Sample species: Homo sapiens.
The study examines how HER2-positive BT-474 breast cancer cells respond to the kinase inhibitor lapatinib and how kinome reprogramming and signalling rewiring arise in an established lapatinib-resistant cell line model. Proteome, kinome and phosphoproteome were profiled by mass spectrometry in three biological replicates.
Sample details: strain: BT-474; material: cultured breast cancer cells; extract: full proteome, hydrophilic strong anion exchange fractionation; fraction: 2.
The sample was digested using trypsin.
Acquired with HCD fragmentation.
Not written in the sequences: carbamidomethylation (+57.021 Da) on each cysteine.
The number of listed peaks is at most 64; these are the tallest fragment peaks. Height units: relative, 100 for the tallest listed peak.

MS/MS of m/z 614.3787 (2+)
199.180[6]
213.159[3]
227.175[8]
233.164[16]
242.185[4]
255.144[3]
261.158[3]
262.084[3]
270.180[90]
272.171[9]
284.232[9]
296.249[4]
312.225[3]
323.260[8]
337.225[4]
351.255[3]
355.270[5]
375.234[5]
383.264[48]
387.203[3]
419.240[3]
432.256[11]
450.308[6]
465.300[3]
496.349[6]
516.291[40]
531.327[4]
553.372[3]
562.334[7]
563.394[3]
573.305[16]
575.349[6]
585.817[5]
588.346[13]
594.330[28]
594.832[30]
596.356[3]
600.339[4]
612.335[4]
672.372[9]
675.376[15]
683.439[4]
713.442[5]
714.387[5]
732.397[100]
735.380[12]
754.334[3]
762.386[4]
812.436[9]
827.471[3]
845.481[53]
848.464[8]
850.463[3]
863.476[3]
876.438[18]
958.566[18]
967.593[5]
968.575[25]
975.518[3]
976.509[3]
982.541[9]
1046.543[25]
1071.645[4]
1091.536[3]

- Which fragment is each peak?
  - y3, 375.234
- y4, 432.256
- y5, 531.327
- y6, 588.346
- y7, 675.376
- y8, 732.397
- y9, 845.481
- y10, 958.566
- y11, 1071.645
- b2, 270.180
- b3, 383.264
- b4, 496.349
- b5, 553.372
- y8-H2O, 714.387
- y9-H2O, 827.471
- a2, 242.185
- a3, 355.270
- internal LL-CO, 199.180
- internal LL, 227.175

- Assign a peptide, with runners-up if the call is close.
  [+43.0058]-LLLLGSGVGTVR
Estimated confidence: 0.90
Alternatives: none found

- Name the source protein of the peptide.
  WD repeat-containing protein 91 (WDR91, A4D1P6), residues 465 to 476.

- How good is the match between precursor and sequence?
  Calculated m/z: 614.3746; error: +6.7 ppm.